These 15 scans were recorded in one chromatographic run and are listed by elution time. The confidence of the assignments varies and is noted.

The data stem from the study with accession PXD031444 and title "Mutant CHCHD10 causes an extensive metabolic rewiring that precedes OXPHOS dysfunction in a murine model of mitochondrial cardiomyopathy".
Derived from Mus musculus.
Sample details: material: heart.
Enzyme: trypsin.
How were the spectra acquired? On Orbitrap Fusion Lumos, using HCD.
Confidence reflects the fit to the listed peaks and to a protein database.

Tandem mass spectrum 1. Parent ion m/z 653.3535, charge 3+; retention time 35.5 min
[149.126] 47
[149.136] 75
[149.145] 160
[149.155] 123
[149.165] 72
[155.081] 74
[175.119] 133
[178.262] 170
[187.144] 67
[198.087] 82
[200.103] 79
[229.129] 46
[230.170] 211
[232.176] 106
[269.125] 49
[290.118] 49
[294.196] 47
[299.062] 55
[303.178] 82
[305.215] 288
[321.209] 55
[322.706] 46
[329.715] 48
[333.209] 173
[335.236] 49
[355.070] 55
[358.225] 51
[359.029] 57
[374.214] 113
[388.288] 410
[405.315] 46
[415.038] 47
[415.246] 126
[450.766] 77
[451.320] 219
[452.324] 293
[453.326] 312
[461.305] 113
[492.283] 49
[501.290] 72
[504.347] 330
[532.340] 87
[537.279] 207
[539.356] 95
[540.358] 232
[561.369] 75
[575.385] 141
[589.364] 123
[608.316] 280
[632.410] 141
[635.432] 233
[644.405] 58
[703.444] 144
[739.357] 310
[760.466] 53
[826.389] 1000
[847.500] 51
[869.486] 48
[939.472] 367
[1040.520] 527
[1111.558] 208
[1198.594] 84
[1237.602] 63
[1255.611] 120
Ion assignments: 175.119 -> y1; 303.178 -> y3; 374.214 -> y4; 537.279 -> y5; 608.316 -> y6; 739.357 -> y7; 826.389 -> y8; 939.472 -> y9; 1040.520 -> y10; 1111.558 -> y11; 1198.594 -> y12; 1255.611 -> y13; 504.347 -> b2; 575.385 -> b3; 632.410 -> b4; 703.444 -> b5; 760.466 -> b6; 847.500 -> b7; 229.129 -> y2-NH3; 1237.602 -> y13-H2O; 415.246 -> b7-H2O++; 450.766 -> b8-H2O++; 501.290 -> b9-H2O++; 200.103 -> AGA internal; 290.118 -> SMA internal; 561.369 -> K(tmtpro)AG internal; 305.215 -> tag ion
First choice: AK(tmtpro)AGAGSATLSMAYAGAR
P(correct): 99%
Other possibilities: none
PTMs: a TMTpro tag on K2; Backbone bonds with an ion: 15 of 17; Neutral mass: 1957.039 Da

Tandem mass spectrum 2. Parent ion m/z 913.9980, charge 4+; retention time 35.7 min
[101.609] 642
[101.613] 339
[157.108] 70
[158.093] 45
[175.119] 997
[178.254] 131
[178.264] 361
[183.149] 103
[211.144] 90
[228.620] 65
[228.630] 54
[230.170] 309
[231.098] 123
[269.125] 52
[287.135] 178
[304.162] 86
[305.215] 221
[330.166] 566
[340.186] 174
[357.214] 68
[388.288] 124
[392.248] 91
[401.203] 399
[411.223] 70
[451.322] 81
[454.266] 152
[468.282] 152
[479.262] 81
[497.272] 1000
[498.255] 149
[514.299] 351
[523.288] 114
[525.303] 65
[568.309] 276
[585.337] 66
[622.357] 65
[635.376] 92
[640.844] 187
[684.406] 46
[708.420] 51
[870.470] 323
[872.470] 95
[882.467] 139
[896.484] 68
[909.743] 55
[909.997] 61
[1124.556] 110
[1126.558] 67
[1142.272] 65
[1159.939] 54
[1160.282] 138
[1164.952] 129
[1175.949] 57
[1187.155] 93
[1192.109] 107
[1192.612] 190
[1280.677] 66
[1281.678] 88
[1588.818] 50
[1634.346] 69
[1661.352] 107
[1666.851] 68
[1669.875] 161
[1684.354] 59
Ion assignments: 451.322 -> y1; 708.420 -> y3; 468.282 -> y5++; 1280.677 -> y8; 640.844 -> y8++; 1192.109 -> y15++; 392.248 -> b1; 523.288 -> b2; 622.357 -> b3; 635.376 -> b6++; 305.215 -> tag ion; 1192.612 -> y15++ iso1; 1281.678 -> y8 iso1
First choice: (tmtpro)-SMVNTK(tmtpro)PEK(tmtpro)AEEDSEEAREQK(tmtpro) isolated at M+1
P(correct): 85%
Other possibilities: none
PTMs: a TMTpro tag on the N-terminus, a TMTpro tag on K6, a TMTpro tag on K9 and a TMTpro tag on K21; Backbone bonds with an ion: 8 of 20; Neutral mass: 3651.963 Da (M+1 peak)

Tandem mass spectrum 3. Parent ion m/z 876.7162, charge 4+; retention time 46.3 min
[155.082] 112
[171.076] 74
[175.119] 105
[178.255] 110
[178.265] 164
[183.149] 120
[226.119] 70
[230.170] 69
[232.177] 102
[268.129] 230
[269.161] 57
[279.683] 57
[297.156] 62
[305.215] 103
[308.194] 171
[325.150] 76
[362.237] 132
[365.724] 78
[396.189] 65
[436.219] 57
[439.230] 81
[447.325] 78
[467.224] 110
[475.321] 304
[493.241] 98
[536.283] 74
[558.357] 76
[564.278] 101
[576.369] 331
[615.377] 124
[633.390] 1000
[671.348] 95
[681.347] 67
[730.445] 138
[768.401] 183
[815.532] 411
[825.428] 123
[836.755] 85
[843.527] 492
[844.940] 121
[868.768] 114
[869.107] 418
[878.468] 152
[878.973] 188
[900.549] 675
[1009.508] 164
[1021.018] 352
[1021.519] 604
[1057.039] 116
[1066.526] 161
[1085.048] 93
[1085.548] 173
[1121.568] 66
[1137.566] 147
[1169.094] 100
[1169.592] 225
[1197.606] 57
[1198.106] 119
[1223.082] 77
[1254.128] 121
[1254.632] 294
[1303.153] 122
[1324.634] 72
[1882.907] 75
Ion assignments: 175.119 -> y1; 671.348 -> y7; 768.401 -> y8; 825.428 -> y9; 1009.508 -> y11; 1066.526 -> y12; 1137.566 -> y13; 878.468 -> y16++; 1021.018 -> y19++; 1085.048 -> y21++; 1169.094 -> y23++; 1197.606 -> y24++; 1254.128 -> y25++; 868.768 -> y26+++; 362.237 -> b1; 475.321 -> b2; 576.369 -> b3; 633.390 -> b4; 730.445 -> b5; 843.527 -> b6; 900.549 -> b7; 558.357 -> b3-H2O; 615.377 -> b4-H2O; 447.325 -> a2; 815.532 -> a6; 155.082 -> GP internal; 171.076 -> P(ox)G internal; 226.119 -> GPA internal; 268.129 -> GPP(ox) internal; 297.156 -> PAGA internal; 325.150 -> GPP(ox)G internal; 396.189 -> P(ox)GPAG internal; 436.219 -> PP(ox)GPA internal; 467.224 -> P(ox)GPAGA internal; 493.241 -> PP(ox)GPAG internal; 305.215 -> tag ion; 878.973 -> y16++ iso1; 1021.519 -> y19++ iso1; 1085.548 -> y21++ iso1; 1169.592 -> y23++ iso1; 1198.106 -> y24++ iso1; 1254.632 -> y25++ iso1
First choice: (tmtpro)-GLTGPIGPP(ox)GPAGAP(ox)GDK(tmtpro)GEAGPSGPP(ox)GPTGAR
P(correct): 65%
Other possibilities: none
Neutral mass: 3502.836 Da

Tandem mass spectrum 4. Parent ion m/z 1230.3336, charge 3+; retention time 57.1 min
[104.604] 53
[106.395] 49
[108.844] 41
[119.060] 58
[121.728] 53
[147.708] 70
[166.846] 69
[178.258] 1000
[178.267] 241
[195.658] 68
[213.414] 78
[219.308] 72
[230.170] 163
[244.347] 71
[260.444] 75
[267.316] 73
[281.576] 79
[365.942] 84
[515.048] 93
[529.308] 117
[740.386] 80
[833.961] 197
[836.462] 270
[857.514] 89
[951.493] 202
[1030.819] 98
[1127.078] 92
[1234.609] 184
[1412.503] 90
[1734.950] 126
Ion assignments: 836.462 -> y7; 951.493 -> y8; 1234.609 -> y11; 833.961 -> y12++; 529.308 -> b2
First choice: (tmtpro)-SHIDK(tmtpro)TLM(ox)LNEDK(tmtpro)PADDYSAVLQR isolated at M+1
P(correct): 50%
Other possibilities: (tmtpro)-SHIDK(tmtpro)TLM(ox)LN(deam)EDK(tmtpro)PADDYSAVLQR [10%]
Neutral mass: 3687.979 Da (M+1 peak)

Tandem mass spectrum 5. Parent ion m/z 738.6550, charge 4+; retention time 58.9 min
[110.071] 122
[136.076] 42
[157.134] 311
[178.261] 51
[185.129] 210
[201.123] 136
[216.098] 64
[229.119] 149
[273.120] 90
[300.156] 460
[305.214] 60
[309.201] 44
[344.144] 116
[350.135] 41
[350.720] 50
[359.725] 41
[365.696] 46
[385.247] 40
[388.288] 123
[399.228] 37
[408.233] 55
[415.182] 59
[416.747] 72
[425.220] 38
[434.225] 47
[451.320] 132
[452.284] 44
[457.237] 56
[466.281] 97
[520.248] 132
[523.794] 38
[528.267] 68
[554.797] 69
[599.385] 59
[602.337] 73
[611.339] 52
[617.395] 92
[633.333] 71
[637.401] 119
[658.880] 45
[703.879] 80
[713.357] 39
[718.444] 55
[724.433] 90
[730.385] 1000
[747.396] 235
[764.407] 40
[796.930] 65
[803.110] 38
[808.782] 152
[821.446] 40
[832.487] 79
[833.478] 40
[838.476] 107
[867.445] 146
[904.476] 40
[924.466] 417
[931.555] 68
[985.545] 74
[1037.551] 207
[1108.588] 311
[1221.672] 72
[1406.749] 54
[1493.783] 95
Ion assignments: 520.248 -> y6; 633.333 -> y7; 730.385 -> y8; 365.696 -> y8++; 867.445 -> y9; 434.225 -> y9++; 924.466 -> y10; 1037.551 -> y11; 1108.588 -> y12; 554.797 -> y12++; 1221.672 -> y13; 611.339 -> y13++; 1406.749 -> y16; 703.879 -> y16++; 1493.783 -> y17; 747.396 -> y17++; 796.930 -> y18++; 904.476 -> y20++; 808.782 -> y23+++; 185.129 -> b2; 300.156 -> b3; 528.267 -> b5; 713.357 -> y8-NH3; 425.220 -> y9-H2O++; 602.337 -> y13-H2O++; 821.446 -> b14-H2O++; 157.134 -> a2; 201.123 -> LD-CO internal; 216.098 -> TN internal; 229.119 -> LD internal; 273.120 -> SGGA internal; 344.144 -> DLD internal; 599.385 -> PSK(tmtpro)-H2O internal; 617.395 -> PSK(tmtpro) internal; 718.444 -> PSK(tmtpro)T internal; 832.487 -> PSK(tmtpro)TN internal; 931.555 -> PSK(tmtpro)TNV internal; 110.071 -> imm. H; 305.214 -> tag ion
First choice: ALDLDPSK(tmtpro)TNVSGGAIALGHPLGGSGSR
P(correct): 99%
Other possibilities: none
PTMs: a TMTpro tag on K8; Backbone bonds with an ion: 15 of 27; Neutral mass: 2950.591 Da

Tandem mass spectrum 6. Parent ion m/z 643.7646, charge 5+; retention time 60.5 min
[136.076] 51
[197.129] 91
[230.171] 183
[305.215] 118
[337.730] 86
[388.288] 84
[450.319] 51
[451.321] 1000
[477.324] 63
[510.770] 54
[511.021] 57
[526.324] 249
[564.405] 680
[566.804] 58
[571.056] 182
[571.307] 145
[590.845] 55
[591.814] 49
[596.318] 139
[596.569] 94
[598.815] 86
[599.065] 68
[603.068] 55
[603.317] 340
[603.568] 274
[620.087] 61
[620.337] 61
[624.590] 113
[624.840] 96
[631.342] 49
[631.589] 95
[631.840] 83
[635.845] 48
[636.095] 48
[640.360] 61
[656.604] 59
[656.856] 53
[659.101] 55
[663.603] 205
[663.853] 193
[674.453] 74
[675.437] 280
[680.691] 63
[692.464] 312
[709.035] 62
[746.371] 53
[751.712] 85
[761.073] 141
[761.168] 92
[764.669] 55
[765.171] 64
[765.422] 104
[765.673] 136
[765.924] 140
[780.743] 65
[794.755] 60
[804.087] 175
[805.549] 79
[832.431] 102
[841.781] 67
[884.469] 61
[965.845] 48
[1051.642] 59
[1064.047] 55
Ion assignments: none
First choice: unidentified
Neutral mass: 3213.787 Da

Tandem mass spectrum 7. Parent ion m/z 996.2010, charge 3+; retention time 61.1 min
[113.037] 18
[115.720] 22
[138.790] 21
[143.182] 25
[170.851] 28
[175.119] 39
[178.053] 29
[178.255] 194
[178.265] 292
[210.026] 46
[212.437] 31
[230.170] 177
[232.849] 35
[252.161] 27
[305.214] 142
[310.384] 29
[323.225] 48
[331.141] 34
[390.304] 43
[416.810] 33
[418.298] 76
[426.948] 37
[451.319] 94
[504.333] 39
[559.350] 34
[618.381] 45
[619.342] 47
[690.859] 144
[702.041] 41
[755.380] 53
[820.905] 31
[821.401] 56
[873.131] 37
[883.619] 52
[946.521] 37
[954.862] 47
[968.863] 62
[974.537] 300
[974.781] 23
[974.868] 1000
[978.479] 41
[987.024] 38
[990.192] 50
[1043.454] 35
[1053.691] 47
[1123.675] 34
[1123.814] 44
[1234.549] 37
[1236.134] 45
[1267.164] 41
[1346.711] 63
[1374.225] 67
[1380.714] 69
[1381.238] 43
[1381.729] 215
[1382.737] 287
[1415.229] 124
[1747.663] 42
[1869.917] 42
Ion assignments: 451.319 -> y1; 883.619 -> y2; 559.350 -> y4++; 418.298 -> b1; 618.381 -> b3; 946.521 -> b6; 1380.714 -> b9; 690.859 -> b9++; 755.380 -> b10++; 820.905 -> b11++; 978.479 -> b14++; 1053.691 -> y4-CH4SO; 390.304 -> a1; 974.537 -> precursor-CH4SO+++; 990.192 -> precursor-NH3+++; 305.214 -> tag ion; 821.401 -> b11++ iso1; 974.868 -> precursor-CH4SO+++ iso1; 1381.729 -> b9 iso1; 1382.737 -> b9 iso2
First choice: (tmtpro)-LAEQAERYDEMVESM(ox)K(tmtpro)K(tmtpro) isolated at M+1
P(correct): 98%
Other possibilities: none
PTMs: a TMTpro tag on the N-terminus, oxidation on M15, a TMTpro tag on K16 and a TMTpro tag on K17; Backbone bonds with an ion: 10 of 16; Neutral mass: 2985.581 Da (M+1 peak)

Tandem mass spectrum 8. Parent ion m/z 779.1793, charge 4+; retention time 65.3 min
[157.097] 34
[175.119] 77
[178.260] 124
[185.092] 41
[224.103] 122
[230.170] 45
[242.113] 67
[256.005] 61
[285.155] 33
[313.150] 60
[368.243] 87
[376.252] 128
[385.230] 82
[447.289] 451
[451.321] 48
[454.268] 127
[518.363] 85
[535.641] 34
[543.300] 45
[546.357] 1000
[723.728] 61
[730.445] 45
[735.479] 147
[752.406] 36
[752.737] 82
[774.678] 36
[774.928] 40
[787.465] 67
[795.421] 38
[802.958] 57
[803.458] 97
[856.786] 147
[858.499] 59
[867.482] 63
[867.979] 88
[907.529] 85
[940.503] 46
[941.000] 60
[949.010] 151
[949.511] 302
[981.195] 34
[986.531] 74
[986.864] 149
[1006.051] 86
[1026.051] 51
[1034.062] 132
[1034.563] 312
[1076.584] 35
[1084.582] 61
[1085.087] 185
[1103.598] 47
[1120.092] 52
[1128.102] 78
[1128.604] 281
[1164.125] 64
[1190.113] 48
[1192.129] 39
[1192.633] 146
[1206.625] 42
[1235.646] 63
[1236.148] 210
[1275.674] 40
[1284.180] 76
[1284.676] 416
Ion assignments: none
First choice: not identified
Neutral mass: 3112.688 Da

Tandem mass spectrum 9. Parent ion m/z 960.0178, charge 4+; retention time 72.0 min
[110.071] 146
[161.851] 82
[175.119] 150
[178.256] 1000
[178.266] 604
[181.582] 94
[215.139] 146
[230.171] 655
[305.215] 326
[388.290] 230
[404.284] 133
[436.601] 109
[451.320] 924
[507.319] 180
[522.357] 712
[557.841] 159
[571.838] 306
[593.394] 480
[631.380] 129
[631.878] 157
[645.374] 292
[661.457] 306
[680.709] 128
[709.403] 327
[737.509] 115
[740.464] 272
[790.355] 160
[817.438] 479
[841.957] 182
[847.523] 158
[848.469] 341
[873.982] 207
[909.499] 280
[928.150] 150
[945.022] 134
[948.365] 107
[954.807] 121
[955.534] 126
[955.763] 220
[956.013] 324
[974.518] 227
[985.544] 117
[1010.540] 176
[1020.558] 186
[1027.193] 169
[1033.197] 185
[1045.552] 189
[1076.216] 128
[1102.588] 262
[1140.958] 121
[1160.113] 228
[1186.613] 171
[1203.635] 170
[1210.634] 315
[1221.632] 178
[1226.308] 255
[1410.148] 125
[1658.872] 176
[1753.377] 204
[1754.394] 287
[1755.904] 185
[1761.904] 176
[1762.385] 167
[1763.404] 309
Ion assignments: 451.320 -> y1; 522.357 -> y2; 593.394 -> y3; 740.464 -> y4; 974.518 -> y14++; 1045.552 -> y16++; 737.509 -> b1; 507.319 -> b3++; 571.838 -> b4++; 645.374 -> b5++; 709.403 -> b6++; 817.438 -> b8++; 873.982 -> b9++; 909.499 -> b10++; 945.022 -> b11++; 928.150 -> b18+++; 110.071 -> imm. H; 305.215 -> tag ion
First choice: (tmtpro)-K(tmtpro)FEEFQTDLAAHEERVNEVSQFAAK(tmtpro) isolated at M+1
P(correct): 80%
Other possibilities: (tmtpro)-K(tmtpro)FEEFQTDLAAHEERVN(deam)EVSQFAAK(tmtpro) [5%]
Neutral mass: 3836.042 Da (M+1 peak)

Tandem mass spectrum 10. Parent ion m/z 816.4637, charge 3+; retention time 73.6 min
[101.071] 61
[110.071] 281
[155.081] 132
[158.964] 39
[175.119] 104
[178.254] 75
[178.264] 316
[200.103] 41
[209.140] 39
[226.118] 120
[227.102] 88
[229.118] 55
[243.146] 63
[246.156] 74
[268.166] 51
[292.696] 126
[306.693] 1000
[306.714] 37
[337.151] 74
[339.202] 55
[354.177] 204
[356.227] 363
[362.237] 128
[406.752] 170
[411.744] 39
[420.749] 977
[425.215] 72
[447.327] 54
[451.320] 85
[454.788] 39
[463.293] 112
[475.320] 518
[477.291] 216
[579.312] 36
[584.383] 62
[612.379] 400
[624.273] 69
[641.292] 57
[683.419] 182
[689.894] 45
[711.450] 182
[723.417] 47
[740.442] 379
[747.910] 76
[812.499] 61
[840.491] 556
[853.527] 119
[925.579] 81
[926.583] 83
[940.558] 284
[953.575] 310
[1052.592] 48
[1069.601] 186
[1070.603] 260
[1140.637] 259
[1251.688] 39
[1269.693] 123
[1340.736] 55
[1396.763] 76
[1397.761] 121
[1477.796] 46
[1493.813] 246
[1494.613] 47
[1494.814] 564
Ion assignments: 175.119 -> y1; 246.156 -> y2; 683.419 -> y6; 740.442 -> y7; 853.527 -> y8; 940.558 -> y9; 1069.601 -> y10; 1140.637 -> y11; 1396.763 -> y14; 1493.813 -> y15; 362.237 -> b1; 475.320 -> b2; 612.379 -> b3; 306.693 -> b3++; 711.450 -> b4; 356.227 -> b4++; 840.491 -> b5; 420.749 -> b5++; 953.575 -> b6; 477.291 -> b6++; 723.417 -> y7-NH3; 411.744 -> b5-H2O++; 447.327 -> a2; 584.383 -> a3; 812.499 -> a5; 925.579 -> a6; 155.081 -> PG internal; 200.103 -> AQ internal; 226.118 -> PGA internal; 229.118 -> VE internal; 268.166 -> IPG internal; 339.202 -> PLQ internal; 354.177 -> PGAQ internal; 425.215 -> PGAQA internal; 101.071 -> imm. Q; 110.071 -> imm. H; 926.583 -> a6 iso1; 1070.603 -> y10 iso1; 1397.761 -> y14 iso1; 1494.814 -> y15 iso1
First choice: (tmtpro)-GIHVEIPGAQAESLGPLQVAR isolated at M+1
P(correct): 50%
Other possibilities: (tmtpro)-GIHVEIPGAQ(deam)AESLGPLQVAR [35%]
Neutral mass: 2446.369 Da (M+1 peak)

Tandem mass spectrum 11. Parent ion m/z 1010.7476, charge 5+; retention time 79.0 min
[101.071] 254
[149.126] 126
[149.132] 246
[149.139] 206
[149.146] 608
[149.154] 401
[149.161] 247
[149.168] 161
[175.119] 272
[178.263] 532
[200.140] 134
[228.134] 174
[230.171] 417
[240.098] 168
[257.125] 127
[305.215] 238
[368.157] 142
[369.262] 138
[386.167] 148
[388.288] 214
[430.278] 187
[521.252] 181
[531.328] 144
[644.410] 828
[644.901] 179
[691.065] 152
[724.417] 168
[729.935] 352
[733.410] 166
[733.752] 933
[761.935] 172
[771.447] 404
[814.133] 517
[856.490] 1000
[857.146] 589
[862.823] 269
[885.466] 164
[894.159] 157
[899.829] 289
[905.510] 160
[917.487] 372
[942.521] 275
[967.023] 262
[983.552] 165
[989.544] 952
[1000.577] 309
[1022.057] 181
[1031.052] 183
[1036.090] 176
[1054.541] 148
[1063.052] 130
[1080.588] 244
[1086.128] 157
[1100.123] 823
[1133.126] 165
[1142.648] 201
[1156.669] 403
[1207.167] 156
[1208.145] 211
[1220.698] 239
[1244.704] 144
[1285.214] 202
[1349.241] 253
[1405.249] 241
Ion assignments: 175.119 -> y1; 430.278 -> y4; 531.328 -> y5; 644.410 -> y6; 856.490 -> y8; 644.901 -> y9++; 761.935 -> y11++; 1063.052 -> y16++; 369.262 -> b1++; 1000.577 -> b11++; 1036.090 -> b12++; 691.065 -> b12+++; 1100.123 -> b13++; 733.752 -> b13+++; 1156.669 -> b14++; 771.447 -> b14+++; 1220.698 -> b15++; 814.133 -> b15+++; 1285.214 -> b16++; 857.146 -> b16+++; 1349.241 -> b17++; 899.829 -> b17+++; 942.521 -> b18+++; 729.935 -> y11-CH4SO++; 1031.052 -> y16-CH4SO++; 1054.541 -> y16-NH3++; 200.140 -> QV-CO internal; 228.134 -> QV internal; 257.125 -> QQ internal; 368.157 -> QEQ-H2O internal; 386.167 -> QEQ internal; 101.071 -> imm. Q; 305.215 -> tag ion
First choice: (tmtpro)-K(tmtpro)VHEEEIRELQAQLQEQQVQVEMDM(ox)SK(tmtpro)PDLTAALR isolated at M+1
P(correct): 85%
Other possibilities: (tmtpro)-K(tmtpro)VHEEEIRELQAQLQEQQVQVEM(ox)DMSK(tmtpro)PDLTAALR isolated at M+1 [10%]
PTMs: a TMTpro tag on the N-terminus, a TMTpro tag on K1, oxidation on M25 and a TMTpro tag on K27; Backbone bonds with an ion: 17 of 34; Neutral mass: 5048.702 Da (M+1 peak)

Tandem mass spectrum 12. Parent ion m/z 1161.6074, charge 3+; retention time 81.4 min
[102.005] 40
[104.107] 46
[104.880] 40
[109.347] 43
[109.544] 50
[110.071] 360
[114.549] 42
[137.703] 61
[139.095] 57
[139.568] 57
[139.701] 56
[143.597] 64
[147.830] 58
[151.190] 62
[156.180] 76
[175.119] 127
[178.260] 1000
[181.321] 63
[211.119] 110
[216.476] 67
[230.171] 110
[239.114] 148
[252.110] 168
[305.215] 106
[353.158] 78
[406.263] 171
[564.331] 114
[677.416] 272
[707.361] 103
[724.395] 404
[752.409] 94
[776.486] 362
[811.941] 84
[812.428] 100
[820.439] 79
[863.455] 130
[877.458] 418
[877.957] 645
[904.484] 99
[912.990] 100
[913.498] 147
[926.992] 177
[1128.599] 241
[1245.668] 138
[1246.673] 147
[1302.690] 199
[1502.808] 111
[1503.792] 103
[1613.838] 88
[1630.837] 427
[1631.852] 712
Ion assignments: 175.119 -> y1; 724.395 -> y6; 1128.599 -> y10; 1630.837 -> y14; 406.263 -> b1; 564.331 -> b3; 677.416 -> b4; 776.486 -> b5; 1245.668 -> b10; 1302.690 -> b11; 1502.808 -> b13; 820.439 -> b14++; 877.458 -> b15++; 926.992 -> b16++; 707.361 -> y6-NH3; 211.119 -> TH-CO internal; 239.114 -> TH internal; 252.110 -> HN internal; 353.158 -> THN internal; 110.071 -> imm. H; 305.215 -> tag ion; 877.957 -> b15++ iso1; 1246.673 -> b10 iso1; 1631.852 -> y14 iso1
First choice: (tmtpro)-TTGIVLD(-h2o)SGDGVTHNVPIYEGYALPHAIMR
P(correct): 15%
Other possibilities: (tmtpro)-TTGIVLDSGD(-h2o)GVTHNVPIYEGYALPHAIMR [15%]; (tmtpro)-TTGIVLDS(-h2o)GDGVTHNVPIYEGYALPHAIMR [5%]
Neutral mass: 3481.800 Da

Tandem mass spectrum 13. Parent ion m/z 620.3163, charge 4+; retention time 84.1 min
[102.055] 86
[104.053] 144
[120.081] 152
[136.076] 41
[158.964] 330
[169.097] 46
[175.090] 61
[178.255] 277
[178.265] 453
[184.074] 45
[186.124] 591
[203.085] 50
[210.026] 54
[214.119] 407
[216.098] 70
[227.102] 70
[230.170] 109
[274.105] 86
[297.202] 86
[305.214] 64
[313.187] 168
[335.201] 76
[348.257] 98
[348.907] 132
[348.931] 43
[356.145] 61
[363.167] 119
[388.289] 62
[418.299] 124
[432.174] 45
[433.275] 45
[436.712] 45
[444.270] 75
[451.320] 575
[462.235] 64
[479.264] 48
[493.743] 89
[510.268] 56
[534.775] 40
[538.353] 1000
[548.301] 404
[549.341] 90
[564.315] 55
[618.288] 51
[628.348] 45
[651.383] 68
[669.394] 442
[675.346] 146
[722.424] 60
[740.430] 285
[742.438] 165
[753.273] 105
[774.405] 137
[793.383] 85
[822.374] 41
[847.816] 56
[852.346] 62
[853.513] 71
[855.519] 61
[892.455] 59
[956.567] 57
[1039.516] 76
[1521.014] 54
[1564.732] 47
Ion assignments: 451.320 -> y1; 538.353 -> y2; 669.394 -> y3; 335.201 -> y3++; 740.430 -> y4; 853.513 -> y5; 214.119 -> b2; 313.187 -> b3; 675.346 -> b6; 651.383 -> y3-H2O; 722.424 -> y4-H2O; 510.268 -> b5-H2O; 186.124 -> a2; 175.090 -> AM-CO internal; 203.085 -> AM internal; 216.098 -> SQ internal; 274.105 -> SAD internal; 363.167 -> SQF internal; 462.235 -> VSQF internal; 104.053 -> imm. M; 120.081 -> imm. F; 305.214 -> tag ion
First choice: NVVSQFVSSM(ox)SASADVLAMSK(tmtpro)
P(correct): 90%
Other possibilities: none
PTMs: oxidation on M10 and a TMTpro tag on K21; Backbone bonds with an ion: 8 of 20; Neutral mass: 2477.236 Da

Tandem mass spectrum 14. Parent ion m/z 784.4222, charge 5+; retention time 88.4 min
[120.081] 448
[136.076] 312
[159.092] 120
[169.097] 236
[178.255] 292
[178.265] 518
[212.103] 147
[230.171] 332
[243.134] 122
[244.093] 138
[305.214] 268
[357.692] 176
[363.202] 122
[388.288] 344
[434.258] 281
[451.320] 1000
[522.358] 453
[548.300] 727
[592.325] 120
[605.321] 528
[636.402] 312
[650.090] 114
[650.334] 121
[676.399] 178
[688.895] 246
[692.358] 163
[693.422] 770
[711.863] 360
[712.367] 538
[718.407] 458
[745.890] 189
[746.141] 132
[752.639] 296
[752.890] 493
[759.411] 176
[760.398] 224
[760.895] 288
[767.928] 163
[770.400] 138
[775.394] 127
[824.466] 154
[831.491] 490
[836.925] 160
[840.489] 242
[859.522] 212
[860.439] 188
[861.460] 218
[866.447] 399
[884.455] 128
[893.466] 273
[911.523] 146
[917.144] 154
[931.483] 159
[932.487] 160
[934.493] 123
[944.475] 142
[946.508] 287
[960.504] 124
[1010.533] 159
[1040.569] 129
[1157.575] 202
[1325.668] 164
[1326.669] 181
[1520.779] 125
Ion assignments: none
First choice: none found
Neutral mass: 3917.075 Da

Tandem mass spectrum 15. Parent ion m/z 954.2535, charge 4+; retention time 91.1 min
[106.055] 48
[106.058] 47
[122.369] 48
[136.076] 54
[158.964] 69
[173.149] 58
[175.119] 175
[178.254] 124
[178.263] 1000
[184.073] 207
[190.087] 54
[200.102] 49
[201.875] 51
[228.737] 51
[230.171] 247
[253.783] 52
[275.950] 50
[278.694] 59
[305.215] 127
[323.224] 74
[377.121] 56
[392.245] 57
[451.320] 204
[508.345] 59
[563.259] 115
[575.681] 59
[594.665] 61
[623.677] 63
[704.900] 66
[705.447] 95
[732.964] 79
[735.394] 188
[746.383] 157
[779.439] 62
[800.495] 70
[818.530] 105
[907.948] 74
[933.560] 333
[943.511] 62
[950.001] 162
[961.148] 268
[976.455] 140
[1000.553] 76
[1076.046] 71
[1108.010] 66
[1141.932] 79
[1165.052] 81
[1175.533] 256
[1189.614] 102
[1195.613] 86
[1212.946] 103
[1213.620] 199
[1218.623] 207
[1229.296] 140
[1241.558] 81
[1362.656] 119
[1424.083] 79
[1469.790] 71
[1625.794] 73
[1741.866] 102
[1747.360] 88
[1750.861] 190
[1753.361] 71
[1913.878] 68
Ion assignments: 175.119 -> y1; 563.259 -> y4; 1469.790 -> y9; 735.394 -> y9++; 907.948 -> y12++; 976.455 -> y13++; 1175.533 -> y16++; 961.148 -> y18+++; 392.245 -> b1; 705.447 -> b4; 818.530 -> b5; 933.560 -> b6; 732.964 -> b8++; 1000.553 -> b12++; 950.001 -> precursor-NH3++++; 305.215 -> tag ion
First choice: (tmtpro)-SSILLDVK(tmtpro)PWDDETDMTK(tmtpro)LEEC(cam)VR plus a sodium ion in place of a proton (+21.982 Da), site not determined
P(correct): 40%
Other possibilities: none
Neutral mass: 3812.985 Da